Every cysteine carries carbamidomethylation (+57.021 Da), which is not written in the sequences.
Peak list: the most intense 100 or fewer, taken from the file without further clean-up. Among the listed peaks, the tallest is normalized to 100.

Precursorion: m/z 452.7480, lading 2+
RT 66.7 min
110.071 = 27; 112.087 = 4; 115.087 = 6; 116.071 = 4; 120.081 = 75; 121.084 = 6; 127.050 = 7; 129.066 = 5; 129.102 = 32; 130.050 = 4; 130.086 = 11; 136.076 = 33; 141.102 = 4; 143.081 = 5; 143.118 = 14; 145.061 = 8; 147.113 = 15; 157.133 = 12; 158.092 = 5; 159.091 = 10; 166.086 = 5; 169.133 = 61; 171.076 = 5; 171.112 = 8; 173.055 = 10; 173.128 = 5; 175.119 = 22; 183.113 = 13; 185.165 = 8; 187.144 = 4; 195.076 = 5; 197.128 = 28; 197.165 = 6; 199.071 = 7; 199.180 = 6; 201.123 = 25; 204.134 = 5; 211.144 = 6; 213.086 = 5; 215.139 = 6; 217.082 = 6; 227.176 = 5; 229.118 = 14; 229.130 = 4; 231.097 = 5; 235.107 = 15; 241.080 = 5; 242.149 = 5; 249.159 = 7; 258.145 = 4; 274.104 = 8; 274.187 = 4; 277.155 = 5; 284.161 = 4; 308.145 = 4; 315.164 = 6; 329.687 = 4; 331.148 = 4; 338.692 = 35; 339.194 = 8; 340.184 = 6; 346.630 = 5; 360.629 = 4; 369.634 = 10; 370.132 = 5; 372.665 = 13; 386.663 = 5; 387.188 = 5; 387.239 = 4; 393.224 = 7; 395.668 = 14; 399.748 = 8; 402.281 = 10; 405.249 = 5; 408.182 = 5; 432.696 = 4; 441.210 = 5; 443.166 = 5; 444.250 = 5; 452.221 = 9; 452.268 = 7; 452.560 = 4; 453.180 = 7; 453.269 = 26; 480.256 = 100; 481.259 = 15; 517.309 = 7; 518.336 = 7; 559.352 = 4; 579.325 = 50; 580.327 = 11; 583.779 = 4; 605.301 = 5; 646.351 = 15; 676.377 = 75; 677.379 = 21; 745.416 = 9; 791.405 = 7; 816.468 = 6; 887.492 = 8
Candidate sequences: {"LDPVSFAR": 0.99}
Molecular formula: C41H65N11O12
Calculated monoisotopic mass: 903.4814 Da
Bonds covered: 6 of 7
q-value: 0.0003
Source protein: Synaptogyrin-3 (SYNGR3, A2VE58)
Protein positions: 15-22
Measured neutral mass: 903.481 Da
Peptide ends: one end was not made by the enzyme
Residues the ladder does not order: F6-A7
Assigned peaks: y(1) at 175.119, y(3) at 393.224, y(4) at 480.256, y(5) at 579.325, y(6) at 676.377, y(6)^2 at 338.692, y(7) at 791.405, b(2) at 229.118, y(1)-17 at 158.092, y(2)-17 at 229.130, y(6)-18^2 at 329.687, a(2) at 201.123, internal PVS at 284.161, immonium R-17 at 112.087, immonium F at 120.081, immonium F iso1 at 121.084, y(6)^2 iso1 at 339.194, y(4) iso1 at 481.259, y(5) iso1 at 580.327, y(6) iso1 at 677.379

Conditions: The biological material was derived from Bos taurus. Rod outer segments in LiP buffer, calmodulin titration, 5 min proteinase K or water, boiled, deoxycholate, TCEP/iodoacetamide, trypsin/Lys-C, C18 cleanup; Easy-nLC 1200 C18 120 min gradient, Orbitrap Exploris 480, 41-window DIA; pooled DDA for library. Experimental condition: material: rod outer segment membranes. Digestion was done with trypsin. Fragmentation was carried out by HCD, with Orbitrap Exploris 480 as the instrument.